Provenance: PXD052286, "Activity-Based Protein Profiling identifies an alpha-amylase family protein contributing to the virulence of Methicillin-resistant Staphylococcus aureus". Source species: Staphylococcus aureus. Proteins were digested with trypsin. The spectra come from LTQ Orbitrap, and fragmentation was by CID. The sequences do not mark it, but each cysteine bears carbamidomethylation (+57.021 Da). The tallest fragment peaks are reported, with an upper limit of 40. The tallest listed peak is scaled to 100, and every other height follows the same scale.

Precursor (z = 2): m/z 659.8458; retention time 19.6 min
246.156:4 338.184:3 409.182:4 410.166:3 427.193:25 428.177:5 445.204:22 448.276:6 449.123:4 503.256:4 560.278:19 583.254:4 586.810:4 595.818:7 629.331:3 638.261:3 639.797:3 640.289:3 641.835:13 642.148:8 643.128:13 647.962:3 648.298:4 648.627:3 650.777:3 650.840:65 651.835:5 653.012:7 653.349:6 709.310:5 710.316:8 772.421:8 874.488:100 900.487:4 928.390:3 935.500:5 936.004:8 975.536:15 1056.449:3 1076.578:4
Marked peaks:
448.276,y4
874.488,y8
975.536,y9 +T
1076.578,y10 +T
595.818,y11++ +N
445.204,b5
586.810,y11-H2O++
427.193,b5-H2O
428.177,b5-NH3
650.840,p-H2O++
Shortlist: {"GANTTPETVSLTK": "90%"}
Calculated monoisotopic mass: 1317.6776 Da
Precursor error: -0.4 ppm
Intensity explained: 60%
Bond coverage: 5 of 12
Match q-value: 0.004
Measured neutral mass: 1317.677 Da